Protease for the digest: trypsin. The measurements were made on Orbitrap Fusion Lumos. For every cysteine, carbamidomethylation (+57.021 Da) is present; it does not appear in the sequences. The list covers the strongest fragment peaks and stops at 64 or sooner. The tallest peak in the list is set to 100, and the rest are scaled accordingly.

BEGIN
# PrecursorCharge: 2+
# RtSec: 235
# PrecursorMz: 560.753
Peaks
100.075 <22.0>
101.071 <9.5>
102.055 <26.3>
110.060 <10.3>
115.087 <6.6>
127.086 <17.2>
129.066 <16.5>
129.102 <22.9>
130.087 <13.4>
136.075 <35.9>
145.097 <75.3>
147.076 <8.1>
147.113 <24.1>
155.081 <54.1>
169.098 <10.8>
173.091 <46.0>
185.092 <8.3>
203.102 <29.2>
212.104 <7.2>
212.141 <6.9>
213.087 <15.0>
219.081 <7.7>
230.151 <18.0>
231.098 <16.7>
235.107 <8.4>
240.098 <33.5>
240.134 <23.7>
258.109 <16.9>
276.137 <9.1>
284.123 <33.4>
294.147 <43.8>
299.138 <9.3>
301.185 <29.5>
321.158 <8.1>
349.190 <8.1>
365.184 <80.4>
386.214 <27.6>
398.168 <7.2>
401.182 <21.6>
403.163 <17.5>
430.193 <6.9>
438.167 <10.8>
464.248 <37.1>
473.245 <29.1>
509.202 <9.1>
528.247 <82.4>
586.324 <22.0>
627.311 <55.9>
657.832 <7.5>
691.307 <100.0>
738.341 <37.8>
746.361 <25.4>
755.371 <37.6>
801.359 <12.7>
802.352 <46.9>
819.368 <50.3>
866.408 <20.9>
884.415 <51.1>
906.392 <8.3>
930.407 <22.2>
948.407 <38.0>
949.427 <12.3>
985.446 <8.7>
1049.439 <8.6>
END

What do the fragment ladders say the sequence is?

Precursor: m/z 560.753; charge: 2+; neutral mass: 1119.491 Da.

y ladder as read from the C-terminus, with water plus a proton (19.018) as the base:
y1 147.113: +128.095 = K
y2 294.147: +147.034 = M(+15.99)
y3 365.184: +71.037 = A
y4 528.247: +163.063 = Y
y5 691.307: +163.060 = Y
y6 819.368: +128.061 = Q
y7 948.407: +129.039 = E
Remaining mass between the last y ion and MH+: 172.09 = a gap that could be A + T

b-ion series, N-terminus onward, starting at 1.007 (a proton):
b2 173.091: +172.084 = a gap that could be A + T
b4 430.193: +257.102 = a gap that could be A + W, or C(+57.02) + P, or E + Q

Combined: [172.084]EQYYAM[Oxidation]K. These steps give only the mass of each gap.

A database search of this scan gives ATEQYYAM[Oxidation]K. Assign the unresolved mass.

- AT: calculated 172.085, observed 172.084
The whole peptide comes to 1119.491 Da, against 1119.491 measured.

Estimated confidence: high
Fragment assignments: immonium Q (101.071); immonium E (102.055); y(1)-H2O (129.102); y(1)-NH3 (130.087); immonium Y (136.075); a(2) (145.097); y(1) (147.113); b(2)-H2O (155.081); b(2) (173.091); int(TE-CO) (203.102); int(TE-H2O) (213.087); int(AM[Oxidation]) (219.081); y(2)-CH4SO (230.151); int(TE) (231.098); int(YA) (235.107); int(EQ-H2O) (240.098); int(EQ) (258.109); y(2)-H2O (276.137); b(3)-H2O (284.123); y(2) (294.147); y(3)-CH4SO (301.185); y(3) (365.184); int(YYA) (398.168); b(4) (430.193); y(4)-CH4SO (464.248); y(4) (528.247); y(5)-CH4SO (627.311); y(5) (691.307); y(6)-CH4SO (755.371); y(6) (819.368); y(7)-CH4SO (884.415); y(7)-H2O (930.407); y(7) (948.407)